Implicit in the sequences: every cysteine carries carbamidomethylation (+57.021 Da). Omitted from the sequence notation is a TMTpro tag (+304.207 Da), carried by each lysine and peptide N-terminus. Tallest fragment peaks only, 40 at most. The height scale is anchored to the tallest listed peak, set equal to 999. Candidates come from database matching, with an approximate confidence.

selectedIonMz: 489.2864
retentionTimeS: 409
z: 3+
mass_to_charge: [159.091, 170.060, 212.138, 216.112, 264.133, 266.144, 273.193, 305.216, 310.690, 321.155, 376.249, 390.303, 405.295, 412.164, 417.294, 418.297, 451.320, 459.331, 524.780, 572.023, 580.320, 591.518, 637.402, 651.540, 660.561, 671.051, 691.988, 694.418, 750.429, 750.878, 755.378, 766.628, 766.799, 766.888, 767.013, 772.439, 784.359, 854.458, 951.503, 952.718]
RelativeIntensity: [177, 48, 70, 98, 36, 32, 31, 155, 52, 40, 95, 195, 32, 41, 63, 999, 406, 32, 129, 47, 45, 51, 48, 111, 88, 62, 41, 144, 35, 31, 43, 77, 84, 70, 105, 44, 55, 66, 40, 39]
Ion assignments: 159.091 W immonium, 305.216 intact tag, 310.690 y2-NH3²⁺, 390.303 a1, 412.164 int PPCG, 418.297 b1, 451.320 y1, 524.780 y6²⁺, 637.402 y2, 694.418 y3, 772.439 b4, 854.458 y4, 951.503 y5
Likeliest peptide: IPPCGWK
Chance of being right: 99%
Modifications: only the fixed ones | Chemical formula: C56[13C]14H110N12[15N]4O15S | Precursor error: -2.4 ppm | Matched intensity: 62% | Bond coverage: 6 of 6 | Taxon: Homo sapiens

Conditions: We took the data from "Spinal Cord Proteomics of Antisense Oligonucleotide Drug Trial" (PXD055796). This one is from Homo sapiens. Urea lysis, LysC/trypsin digestion, HLB desalting, TMT labelling with a pooled internal standard per batch, high-pH reversed-phase offline fractionation, nano C18 180-min gradient, data-dependent HCD MS/MS on Orbitrap Astral. Recorded for this sample: run type: fraction series; material: spinal cord tissue; extract: high-pH reversed-phase peptide fraction; fraction: 28. The digestion used trypsin. Mass spectrometer: Orbitrap Astral. Fragmentation method: HCD.